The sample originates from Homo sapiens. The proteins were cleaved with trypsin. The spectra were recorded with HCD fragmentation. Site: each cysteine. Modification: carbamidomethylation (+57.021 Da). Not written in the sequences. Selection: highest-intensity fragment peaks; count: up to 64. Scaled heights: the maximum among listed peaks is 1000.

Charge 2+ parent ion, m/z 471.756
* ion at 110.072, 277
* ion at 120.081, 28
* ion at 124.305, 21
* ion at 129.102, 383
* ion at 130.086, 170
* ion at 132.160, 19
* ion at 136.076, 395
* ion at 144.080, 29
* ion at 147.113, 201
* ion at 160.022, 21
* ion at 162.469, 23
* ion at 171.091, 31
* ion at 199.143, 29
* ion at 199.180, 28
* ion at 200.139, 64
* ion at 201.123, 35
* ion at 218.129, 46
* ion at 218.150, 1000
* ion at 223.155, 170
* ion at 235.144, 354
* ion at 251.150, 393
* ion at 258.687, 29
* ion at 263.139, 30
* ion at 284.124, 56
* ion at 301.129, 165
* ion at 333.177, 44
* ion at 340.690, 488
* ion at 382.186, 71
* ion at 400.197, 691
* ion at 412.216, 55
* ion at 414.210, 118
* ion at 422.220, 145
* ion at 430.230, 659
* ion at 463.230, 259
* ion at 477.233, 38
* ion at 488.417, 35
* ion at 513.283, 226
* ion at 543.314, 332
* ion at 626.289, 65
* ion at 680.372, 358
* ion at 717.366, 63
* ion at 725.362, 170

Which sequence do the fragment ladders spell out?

The neutral mass is 941.497 Da for the 2+ precursor at m/z 471.756.

Stepping through the y ions from the C-terminus, beginning from water plus a proton (19.018):
y1 147.113: +128.095 = K
y2 218.150: +71.037 = A
y3 333.177: +115.027 = D
y4 430.230: +97.053 = P
y5 543.314: +113.084 = L/I
y6 680.372: +137.058 = H
What is left from the last y ion to MH+: 262.13 = possibly V + Y

b series, read from the N-terminus, starting from a proton (1.007):
b2 263.139: +262.132 = possibly V + Y
b3 400.197: +137.058 = H
b4 513.283: +113.086 = L/I
b6 725.362: +212.079 = possibly D + P
Last b ion to whole peptide (MH+, less water): 199.13 = possibly A + K

From these steps alone: (262.132 Da)HLPDAK. Any L could be I.

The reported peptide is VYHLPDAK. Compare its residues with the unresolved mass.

The gap of 262.132 is VY, calculated 262.132.
Calculated mass 941.497 Da; observed 941.497 Da.

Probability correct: 0.99
Explained peaks:
imm(H): 110.072
y1-18: 129.102
y1-17: 130.086
imm(Y): 136.076
y1: 147.113
y2-18: 200.139
y2-17: 201.123
y2: 218.150
int(HL-28): 223.155
a2: 235.144
int(HL): 251.150
b2: 263.139
int(PDA): 284.124
int(YH): 301.129
y3: 333.177
y6^2: 340.690
b3-18: 382.186
b3: 400.197
y4-18: 412.216
int(YHL): 414.210
y7^2: 422.220
y4: 430.230
int(HLPD): 463.230
b4: 513.283
y5: 543.314
y6: 680.372
b6: 725.362